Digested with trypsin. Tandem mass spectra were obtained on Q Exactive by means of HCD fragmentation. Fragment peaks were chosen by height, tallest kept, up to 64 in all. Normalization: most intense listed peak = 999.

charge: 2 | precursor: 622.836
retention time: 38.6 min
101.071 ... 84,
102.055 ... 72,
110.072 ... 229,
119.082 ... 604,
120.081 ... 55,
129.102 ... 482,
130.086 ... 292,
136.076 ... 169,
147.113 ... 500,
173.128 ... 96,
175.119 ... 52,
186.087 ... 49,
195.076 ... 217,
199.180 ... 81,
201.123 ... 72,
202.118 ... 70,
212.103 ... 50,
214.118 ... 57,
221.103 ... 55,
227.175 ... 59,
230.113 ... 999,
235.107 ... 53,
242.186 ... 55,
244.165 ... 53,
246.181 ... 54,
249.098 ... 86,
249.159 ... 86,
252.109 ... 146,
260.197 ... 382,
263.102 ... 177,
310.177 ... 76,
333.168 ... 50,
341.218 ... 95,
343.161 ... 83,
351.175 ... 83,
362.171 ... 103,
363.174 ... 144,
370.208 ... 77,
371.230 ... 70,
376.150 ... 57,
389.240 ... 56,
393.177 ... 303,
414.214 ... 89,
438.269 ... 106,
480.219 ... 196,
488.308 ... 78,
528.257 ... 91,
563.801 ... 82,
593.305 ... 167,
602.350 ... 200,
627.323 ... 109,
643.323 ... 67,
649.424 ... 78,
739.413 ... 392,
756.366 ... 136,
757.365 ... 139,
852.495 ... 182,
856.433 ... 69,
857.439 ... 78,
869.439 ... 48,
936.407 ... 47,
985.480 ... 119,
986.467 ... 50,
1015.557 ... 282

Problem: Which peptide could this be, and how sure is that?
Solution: TQYIHNVELK, 0.99

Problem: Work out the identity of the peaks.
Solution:
m/z 101.071: imm. Q
m/z 102.055: imm. E
m/z 110.072: imm. H
m/z 129.102: y1-H2O
m/z 130.086: y1-NH3
m/z 136.076: imm. Y
m/z 147.113: y1
m/z 202.118: a2
m/z 212.103: b2-H2O
m/z 214.118: int NV
m/z 230.113: b2
m/z 242.186: y2-H2O
m/z 252.109: int HN
m/z 260.197: y2
m/z 343.161: int NVE
m/z 351.175: int HNV
m/z 370.208: y6++
m/z 371.230: y3-H2O
m/z 376.150: b3-NH3
m/z 389.240: y3
m/z 393.177: b3
m/z 414.214: int YIH
m/z 480.219: int HNVE
m/z 488.308: y4
m/z 528.257: int YIHN
m/z 563.801: y9-NH3++
m/z 602.350: y5
m/z 643.323: b5
m/z 739.413: y6
m/z 757.365: b6
m/z 852.495: y7
m/z 856.433: b7
m/z 985.480: b8
m/z 1015.557: y8